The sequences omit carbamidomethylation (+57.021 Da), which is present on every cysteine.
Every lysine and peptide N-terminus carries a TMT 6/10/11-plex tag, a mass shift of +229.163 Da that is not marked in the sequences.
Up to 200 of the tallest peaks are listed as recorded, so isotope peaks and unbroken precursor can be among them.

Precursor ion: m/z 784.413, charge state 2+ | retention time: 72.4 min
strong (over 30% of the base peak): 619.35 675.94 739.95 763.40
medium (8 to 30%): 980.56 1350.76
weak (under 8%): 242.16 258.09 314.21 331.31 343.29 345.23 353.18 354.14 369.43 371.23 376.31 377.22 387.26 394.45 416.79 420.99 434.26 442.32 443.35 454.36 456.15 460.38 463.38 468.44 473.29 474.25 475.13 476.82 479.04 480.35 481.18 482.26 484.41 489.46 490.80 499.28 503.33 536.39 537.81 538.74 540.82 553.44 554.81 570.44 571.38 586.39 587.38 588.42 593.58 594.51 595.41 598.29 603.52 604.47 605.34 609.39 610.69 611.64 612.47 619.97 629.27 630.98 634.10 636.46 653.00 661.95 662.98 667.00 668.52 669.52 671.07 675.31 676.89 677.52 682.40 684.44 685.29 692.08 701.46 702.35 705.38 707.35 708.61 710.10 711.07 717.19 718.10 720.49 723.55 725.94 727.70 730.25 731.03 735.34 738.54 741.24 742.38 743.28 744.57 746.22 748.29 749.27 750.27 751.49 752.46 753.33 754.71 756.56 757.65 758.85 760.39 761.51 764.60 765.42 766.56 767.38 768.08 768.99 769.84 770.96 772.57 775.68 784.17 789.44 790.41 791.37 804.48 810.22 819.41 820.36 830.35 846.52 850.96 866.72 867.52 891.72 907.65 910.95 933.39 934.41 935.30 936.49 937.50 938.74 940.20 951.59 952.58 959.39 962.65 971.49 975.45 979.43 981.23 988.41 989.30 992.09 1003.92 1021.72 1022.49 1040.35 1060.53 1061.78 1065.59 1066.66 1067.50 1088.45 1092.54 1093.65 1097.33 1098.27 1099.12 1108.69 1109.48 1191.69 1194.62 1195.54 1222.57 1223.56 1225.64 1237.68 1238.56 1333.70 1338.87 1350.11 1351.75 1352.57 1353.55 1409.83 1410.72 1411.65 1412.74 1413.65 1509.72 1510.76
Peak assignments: 867.52 (b5+), 980.56 (b6+ +I), 1108.69 (b7+ +Q), 554.81 (b7++), 1237.68 (b8+ +E), 619.35 (b8++), 1350.76 (b9+ +L), 675.94 (b9++), 739.95 (b10++ +Q), 684.44 (y6-NH3+), 731.03 (b10-H2O++), 775.68 (prec-H2O++), 685.29 (y6-NH3+ isotope), 1238.56 (b8+ isotope), 1351.75 (b9+ isotope)
ID: LHEEEIQELQA [near certain]
Modified residues: only the fixed ones
Elemental formula: C65[13C]4H111N16[15N]O24
Monoisotopic mass: 1566.8092 Da
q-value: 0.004
Taxon: Homo sapiens
Cleavage: one end was not made by the enzyme
Residues whose order the peaks leave open: L1-E5

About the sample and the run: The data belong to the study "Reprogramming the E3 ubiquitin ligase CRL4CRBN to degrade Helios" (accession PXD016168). The specimen is from Homo sapiens. Sample conditions: run type: fraction series; strain: Jurkat; material: cells; health: T-cell acute lymphoblastic leukemia cell line; time: 4 hours; tmt channels: vehicle (DMSO) x3, ALV1 1 µM, ALV2 1 µM; fraction: 23. The peptides come from proteins digested with trypsin. Spectra were recorded on Orbitrap Fusion Lumos using CID fragmentation. Fragment m/z values are accurate only to about 0.5.